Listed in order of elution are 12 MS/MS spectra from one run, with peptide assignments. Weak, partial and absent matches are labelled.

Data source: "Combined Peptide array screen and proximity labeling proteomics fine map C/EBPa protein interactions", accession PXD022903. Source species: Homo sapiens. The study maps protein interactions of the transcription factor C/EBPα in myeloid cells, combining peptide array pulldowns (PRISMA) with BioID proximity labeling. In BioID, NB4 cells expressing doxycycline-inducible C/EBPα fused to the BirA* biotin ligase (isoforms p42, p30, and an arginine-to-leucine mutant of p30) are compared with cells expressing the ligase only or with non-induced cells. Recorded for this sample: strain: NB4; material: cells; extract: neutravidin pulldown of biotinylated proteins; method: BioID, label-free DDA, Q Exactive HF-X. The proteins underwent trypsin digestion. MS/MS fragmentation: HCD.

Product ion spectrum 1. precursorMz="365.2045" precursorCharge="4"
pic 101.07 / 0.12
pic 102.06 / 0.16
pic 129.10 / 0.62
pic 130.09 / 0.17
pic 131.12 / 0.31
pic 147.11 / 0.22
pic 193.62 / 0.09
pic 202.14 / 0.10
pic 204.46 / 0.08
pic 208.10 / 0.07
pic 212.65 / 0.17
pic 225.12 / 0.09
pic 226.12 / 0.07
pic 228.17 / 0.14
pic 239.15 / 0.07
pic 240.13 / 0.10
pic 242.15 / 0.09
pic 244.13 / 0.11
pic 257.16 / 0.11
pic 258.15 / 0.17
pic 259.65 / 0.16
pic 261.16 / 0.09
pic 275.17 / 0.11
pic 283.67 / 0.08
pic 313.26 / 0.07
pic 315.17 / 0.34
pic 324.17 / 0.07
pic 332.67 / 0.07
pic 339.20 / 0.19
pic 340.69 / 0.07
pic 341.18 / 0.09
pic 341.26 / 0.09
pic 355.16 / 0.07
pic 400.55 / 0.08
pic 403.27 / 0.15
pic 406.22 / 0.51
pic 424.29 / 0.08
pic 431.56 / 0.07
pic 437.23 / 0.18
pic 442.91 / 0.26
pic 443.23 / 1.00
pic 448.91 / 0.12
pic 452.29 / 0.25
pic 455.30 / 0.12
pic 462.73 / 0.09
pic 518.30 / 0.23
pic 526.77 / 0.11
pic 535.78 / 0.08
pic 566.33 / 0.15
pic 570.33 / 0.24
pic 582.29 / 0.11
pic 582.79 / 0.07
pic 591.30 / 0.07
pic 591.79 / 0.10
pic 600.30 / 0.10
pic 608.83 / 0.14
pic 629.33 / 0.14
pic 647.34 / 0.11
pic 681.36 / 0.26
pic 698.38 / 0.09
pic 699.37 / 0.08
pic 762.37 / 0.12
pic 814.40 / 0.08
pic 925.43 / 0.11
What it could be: no peptide assigned

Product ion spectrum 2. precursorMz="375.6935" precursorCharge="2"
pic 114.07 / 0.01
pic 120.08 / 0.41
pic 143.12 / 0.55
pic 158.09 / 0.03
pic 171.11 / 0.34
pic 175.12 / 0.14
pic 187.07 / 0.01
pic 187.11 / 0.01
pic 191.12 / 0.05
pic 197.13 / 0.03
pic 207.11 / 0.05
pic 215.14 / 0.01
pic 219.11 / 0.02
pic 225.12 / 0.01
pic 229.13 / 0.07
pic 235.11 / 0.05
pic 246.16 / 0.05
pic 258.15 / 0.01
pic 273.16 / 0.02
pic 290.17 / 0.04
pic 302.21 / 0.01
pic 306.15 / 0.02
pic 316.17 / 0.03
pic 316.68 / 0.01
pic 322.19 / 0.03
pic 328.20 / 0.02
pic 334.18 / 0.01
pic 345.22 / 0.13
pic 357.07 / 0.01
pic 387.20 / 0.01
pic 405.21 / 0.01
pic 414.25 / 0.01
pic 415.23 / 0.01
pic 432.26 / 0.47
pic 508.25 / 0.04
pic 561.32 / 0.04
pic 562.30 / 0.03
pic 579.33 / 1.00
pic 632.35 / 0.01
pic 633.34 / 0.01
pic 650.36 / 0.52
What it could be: none found

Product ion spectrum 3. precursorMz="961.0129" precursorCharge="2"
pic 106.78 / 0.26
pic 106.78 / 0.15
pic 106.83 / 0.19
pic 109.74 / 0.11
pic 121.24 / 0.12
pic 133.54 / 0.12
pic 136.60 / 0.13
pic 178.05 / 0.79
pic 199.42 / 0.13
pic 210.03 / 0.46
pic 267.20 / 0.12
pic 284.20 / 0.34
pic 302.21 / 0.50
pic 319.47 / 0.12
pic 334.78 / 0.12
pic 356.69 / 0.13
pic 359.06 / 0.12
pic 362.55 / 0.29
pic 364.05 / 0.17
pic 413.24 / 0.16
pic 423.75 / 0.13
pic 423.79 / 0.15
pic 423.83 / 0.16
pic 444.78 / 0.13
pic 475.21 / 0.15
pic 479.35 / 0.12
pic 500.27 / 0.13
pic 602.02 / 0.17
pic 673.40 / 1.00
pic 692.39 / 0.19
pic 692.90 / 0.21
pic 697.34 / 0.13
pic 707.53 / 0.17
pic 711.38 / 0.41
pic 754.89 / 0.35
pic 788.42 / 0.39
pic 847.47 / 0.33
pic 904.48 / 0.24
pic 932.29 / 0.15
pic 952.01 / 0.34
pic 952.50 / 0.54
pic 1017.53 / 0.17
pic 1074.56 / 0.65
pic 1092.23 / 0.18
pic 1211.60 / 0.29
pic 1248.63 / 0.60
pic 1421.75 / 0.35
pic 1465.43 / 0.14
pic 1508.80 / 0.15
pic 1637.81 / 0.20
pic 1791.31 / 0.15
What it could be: no reliable match

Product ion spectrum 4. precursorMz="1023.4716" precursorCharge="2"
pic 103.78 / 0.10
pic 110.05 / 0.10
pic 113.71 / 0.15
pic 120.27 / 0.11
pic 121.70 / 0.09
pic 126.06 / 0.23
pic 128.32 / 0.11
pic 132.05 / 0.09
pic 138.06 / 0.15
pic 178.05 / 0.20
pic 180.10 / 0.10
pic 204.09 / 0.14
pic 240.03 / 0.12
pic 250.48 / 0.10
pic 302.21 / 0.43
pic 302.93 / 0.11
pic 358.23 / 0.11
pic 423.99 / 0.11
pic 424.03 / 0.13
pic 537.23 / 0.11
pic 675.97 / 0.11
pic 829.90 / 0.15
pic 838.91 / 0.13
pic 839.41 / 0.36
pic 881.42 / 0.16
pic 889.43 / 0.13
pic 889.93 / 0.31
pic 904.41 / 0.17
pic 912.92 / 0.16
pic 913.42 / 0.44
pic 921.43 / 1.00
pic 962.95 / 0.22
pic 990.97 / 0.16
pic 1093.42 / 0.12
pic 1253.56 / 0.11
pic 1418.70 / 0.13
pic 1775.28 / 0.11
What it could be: no confident match

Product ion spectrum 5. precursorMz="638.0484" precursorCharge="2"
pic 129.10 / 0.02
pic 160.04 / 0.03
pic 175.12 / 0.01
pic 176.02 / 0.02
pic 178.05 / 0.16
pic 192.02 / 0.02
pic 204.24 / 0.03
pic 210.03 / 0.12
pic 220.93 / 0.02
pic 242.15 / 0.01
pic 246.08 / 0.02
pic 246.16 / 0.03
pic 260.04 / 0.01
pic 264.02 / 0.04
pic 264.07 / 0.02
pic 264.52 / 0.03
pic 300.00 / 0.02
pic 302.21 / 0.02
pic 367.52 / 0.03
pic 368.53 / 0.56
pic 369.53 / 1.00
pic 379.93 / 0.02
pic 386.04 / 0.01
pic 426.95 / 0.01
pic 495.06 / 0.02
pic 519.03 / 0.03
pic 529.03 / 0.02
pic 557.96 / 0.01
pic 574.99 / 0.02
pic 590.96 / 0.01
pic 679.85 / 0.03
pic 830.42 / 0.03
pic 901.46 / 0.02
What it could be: no confident match

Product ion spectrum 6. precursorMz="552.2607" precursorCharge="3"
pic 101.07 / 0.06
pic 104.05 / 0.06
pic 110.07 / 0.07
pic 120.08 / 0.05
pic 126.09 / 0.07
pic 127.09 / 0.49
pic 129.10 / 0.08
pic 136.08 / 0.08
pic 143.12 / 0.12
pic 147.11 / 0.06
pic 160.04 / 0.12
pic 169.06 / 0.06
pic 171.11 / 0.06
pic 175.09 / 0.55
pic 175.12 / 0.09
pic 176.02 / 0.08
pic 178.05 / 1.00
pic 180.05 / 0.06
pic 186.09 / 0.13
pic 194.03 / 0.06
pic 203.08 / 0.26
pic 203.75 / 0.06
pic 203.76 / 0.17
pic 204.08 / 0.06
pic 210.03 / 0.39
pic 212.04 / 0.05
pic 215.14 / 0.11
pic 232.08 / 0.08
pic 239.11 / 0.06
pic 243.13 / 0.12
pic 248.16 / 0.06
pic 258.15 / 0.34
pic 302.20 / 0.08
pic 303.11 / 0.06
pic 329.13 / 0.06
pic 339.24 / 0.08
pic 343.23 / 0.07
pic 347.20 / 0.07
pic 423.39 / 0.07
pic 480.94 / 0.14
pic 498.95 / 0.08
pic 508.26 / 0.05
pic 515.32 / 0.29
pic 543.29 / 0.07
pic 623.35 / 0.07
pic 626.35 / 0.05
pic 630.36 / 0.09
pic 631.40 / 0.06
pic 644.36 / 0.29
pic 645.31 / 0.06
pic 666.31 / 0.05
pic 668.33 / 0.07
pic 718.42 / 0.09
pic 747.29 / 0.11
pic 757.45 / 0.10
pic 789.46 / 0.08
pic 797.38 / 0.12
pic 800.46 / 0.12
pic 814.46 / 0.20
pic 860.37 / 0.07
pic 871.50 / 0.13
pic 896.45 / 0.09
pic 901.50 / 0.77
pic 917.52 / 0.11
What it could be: unidentified

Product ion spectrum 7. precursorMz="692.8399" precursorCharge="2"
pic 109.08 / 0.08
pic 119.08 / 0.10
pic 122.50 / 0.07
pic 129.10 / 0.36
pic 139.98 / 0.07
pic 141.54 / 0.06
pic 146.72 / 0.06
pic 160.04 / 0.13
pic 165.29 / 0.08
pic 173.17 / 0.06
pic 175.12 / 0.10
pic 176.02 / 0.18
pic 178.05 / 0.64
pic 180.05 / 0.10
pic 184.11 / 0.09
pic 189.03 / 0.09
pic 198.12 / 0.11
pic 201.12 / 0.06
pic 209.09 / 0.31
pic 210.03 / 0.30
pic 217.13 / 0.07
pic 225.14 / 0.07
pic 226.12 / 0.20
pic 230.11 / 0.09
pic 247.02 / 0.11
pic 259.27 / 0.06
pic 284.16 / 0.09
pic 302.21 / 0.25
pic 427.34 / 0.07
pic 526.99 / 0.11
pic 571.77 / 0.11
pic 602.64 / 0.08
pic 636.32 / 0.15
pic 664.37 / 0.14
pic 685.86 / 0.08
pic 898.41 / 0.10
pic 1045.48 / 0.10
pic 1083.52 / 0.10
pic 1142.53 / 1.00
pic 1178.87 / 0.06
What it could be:
- NKPFFDIC[Carbamidomethyl]TSR, probability 95%
Ion assignments:
- y1, 175.12
- y5, 636.32
- y7, 898.41
- y8, 1045.48
- y9, 1142.53
- y9++, 571.77
- b2-H2O, 225.14
- b2-NH3, 226.12

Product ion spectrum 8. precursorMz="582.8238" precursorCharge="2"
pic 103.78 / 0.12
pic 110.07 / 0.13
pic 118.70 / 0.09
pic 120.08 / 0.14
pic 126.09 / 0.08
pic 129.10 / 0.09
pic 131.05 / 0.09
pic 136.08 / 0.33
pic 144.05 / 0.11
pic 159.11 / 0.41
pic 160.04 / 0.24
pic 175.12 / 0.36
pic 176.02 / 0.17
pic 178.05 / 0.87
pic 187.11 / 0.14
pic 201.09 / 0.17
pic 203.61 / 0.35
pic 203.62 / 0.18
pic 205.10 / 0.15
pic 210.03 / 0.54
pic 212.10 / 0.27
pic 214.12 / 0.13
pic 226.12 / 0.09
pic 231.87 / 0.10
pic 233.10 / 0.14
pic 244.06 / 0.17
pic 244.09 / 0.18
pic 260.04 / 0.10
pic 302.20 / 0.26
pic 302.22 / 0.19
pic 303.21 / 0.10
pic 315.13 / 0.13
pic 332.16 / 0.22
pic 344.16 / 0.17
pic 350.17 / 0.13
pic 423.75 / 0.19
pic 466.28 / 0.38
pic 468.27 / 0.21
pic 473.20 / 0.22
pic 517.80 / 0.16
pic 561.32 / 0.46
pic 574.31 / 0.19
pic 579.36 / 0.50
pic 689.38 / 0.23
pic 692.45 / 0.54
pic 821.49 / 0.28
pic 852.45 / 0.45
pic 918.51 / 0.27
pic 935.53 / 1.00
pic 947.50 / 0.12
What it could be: unassigned

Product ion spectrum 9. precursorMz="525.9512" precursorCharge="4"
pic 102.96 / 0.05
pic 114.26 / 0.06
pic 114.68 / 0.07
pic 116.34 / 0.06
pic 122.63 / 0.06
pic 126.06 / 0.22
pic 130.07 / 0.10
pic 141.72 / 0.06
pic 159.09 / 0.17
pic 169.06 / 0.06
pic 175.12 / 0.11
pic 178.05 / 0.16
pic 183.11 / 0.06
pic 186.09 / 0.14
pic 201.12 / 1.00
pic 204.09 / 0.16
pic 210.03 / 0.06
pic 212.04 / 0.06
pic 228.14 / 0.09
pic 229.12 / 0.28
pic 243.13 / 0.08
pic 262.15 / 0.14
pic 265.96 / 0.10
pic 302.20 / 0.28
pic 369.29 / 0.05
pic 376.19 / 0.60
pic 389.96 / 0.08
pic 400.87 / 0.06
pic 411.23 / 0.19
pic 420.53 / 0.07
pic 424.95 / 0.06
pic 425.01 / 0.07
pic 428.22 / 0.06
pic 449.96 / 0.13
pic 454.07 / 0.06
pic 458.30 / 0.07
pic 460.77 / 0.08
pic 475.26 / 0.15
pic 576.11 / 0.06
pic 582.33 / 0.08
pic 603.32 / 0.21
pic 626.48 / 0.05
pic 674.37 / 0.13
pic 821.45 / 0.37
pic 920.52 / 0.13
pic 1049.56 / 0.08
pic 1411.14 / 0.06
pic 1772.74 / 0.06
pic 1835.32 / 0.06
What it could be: no reliable match

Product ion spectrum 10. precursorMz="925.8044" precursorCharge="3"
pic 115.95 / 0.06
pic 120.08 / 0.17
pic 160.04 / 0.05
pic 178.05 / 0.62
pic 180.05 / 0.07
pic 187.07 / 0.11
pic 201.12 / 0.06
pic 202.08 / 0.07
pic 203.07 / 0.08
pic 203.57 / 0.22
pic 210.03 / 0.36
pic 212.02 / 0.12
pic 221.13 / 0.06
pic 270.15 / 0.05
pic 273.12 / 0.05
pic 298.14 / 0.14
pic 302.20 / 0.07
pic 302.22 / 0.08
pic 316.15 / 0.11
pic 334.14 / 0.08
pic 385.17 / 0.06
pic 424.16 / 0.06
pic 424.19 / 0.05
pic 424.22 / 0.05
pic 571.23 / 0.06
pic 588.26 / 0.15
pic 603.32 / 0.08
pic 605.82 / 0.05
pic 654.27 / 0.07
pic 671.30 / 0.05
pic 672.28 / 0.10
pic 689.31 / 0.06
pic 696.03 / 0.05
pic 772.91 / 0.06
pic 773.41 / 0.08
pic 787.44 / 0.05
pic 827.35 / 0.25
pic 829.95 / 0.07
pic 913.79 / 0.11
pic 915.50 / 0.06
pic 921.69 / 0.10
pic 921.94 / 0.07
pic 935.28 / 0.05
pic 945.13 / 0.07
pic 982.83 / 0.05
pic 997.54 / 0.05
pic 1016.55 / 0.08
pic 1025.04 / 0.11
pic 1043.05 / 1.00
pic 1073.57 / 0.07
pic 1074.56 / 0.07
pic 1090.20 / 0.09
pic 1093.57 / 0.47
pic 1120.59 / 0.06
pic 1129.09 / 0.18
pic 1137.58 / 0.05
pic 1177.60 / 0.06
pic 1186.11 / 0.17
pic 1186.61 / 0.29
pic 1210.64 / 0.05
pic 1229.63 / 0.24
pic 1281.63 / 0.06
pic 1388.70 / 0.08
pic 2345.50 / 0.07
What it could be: none found

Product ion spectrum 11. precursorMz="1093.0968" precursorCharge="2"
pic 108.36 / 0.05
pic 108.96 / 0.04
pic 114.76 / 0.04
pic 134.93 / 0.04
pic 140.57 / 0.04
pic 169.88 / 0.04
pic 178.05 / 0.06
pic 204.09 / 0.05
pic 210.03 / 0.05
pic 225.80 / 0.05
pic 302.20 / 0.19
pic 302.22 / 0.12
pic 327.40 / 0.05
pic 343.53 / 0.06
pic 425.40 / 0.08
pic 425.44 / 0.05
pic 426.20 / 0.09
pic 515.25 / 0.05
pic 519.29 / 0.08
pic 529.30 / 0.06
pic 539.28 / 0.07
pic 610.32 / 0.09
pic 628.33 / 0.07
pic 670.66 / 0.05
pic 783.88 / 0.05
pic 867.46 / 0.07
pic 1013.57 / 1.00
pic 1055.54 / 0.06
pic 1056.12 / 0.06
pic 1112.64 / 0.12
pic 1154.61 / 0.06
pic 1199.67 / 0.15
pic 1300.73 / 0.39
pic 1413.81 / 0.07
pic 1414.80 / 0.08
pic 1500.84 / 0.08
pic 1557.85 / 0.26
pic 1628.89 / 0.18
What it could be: no confident match

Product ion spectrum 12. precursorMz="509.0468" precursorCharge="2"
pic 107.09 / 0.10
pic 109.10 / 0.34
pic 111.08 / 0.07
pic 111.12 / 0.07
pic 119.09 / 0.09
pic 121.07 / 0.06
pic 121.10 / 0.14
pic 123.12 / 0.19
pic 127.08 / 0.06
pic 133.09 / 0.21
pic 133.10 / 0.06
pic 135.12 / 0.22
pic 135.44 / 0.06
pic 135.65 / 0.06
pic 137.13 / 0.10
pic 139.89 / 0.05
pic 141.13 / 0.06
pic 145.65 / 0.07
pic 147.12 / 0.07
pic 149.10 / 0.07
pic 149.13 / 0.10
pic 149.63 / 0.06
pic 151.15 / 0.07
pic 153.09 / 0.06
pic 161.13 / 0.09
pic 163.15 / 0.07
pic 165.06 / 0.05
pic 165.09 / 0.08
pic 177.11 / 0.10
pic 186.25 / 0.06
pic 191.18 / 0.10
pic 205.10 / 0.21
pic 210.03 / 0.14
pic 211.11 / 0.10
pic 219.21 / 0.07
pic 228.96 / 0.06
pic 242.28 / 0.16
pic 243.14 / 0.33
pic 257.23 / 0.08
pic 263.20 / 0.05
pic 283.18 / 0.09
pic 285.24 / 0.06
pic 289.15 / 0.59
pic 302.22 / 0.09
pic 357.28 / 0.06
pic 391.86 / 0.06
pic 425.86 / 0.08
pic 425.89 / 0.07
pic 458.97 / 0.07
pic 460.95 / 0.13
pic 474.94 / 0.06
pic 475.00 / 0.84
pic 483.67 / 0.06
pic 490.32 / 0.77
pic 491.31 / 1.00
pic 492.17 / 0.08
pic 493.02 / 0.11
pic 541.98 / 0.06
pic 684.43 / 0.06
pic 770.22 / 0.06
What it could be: no confident match